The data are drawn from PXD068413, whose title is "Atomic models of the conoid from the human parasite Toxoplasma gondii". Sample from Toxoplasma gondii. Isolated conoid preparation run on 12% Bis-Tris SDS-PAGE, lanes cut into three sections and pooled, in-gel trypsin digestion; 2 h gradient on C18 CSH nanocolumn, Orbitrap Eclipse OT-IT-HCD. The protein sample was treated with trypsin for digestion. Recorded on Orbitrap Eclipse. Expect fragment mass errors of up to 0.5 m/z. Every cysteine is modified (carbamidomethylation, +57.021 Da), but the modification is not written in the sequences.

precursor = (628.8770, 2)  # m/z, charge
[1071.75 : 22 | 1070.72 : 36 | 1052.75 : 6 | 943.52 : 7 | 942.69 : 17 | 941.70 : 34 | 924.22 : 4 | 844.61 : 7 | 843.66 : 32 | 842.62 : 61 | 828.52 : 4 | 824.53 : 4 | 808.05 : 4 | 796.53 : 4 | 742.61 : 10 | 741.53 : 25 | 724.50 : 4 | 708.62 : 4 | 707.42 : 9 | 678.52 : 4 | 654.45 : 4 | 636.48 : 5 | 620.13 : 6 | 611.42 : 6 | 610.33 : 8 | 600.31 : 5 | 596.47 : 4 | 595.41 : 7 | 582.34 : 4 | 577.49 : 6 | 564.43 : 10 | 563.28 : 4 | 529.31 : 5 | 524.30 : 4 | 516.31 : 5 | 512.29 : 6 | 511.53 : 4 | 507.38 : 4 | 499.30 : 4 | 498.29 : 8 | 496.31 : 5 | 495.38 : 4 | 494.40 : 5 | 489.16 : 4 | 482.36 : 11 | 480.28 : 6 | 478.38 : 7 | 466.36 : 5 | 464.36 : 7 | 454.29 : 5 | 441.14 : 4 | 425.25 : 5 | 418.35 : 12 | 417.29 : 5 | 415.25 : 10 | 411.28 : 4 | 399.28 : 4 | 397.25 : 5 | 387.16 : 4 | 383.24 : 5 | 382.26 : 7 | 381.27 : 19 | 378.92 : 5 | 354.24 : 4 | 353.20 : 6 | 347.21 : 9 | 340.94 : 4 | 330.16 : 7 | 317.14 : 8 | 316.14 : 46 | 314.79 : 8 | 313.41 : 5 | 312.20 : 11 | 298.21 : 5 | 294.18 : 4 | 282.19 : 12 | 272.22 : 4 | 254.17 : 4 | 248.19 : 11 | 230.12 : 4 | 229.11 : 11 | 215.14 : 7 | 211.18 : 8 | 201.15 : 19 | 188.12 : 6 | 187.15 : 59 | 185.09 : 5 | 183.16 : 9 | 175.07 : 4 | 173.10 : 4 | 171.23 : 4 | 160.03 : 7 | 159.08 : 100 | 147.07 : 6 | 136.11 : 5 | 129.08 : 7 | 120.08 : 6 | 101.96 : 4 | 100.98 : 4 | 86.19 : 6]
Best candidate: SVEVTLPIAVTK
Confidence: confident
Chemical formula: C57H101N13O18
Source protein: Adaptin c-terminal domain-containing protein (TGME49_272600, S8F1V8)
Residues the ladder does not order: S1-V2, P7-I8
Annotated peaks:
86.19: immonium L/I
147.07: y1
159.08: a2
187.15: b2
248.19: y2
298.21: b3-H2O
314.79: y6++
316.14: b3
347.21: y3
387.16: a4
397.25: b4-H2O
415.25: b4
418.35: y4
498.29: b5-H2O
516.31: b5
724.50: y7-NH3
741.53: y7
742.61: y7 13C
824.53: y8-H2O
842.62: y8
843.66: y8 13C
941.70: y9
942.69: y9 13C
1052.75: y10-H2O
1070.72: y10
1071.75: y10 13C